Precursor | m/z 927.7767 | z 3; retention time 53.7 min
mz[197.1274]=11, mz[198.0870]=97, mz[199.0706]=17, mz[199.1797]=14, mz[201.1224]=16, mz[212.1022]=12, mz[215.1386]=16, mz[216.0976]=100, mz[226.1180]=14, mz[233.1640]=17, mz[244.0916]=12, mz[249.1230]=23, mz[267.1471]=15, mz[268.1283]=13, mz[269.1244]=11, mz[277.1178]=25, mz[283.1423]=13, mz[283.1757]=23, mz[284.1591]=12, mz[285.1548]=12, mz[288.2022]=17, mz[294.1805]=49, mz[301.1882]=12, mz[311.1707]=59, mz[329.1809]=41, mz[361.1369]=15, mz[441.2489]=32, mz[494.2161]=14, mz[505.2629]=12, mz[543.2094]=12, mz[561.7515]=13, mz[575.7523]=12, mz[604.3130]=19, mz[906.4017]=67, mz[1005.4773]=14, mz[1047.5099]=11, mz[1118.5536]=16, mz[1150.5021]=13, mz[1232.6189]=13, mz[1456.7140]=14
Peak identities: {"216.0976": "b(2)", "198.0870": "b(2)-H2O", "311.1707": "b(3)-H2O", "294.1805": "y(2)", "329.1809": "b(3)", "441.2489": "y(3)", "277.1178": "internal-FE", "249.1230": "internal-FE-CO", "604.3130": "y(4)", "199.0706": "b(2)-NH3", "215.1386": "internal-TI", "361.1369": "internal-SGTD", "1456.7140": "y(11)", "1232.6189": "y(9)", "301.1882": "a(3)", "244.0916": "internal-NE", "1047.5099": "y(8)", "197.1274": "internal-TI-H2O"}
Top hit: NTIFESGTDAAFASHK[+57.0215]TNEVYFFK
Match probability: 35%
Alternative assignments: other - 65%

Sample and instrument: Proteins were subjected to digestion with trypsin. Ion dissociation was performed by HCD.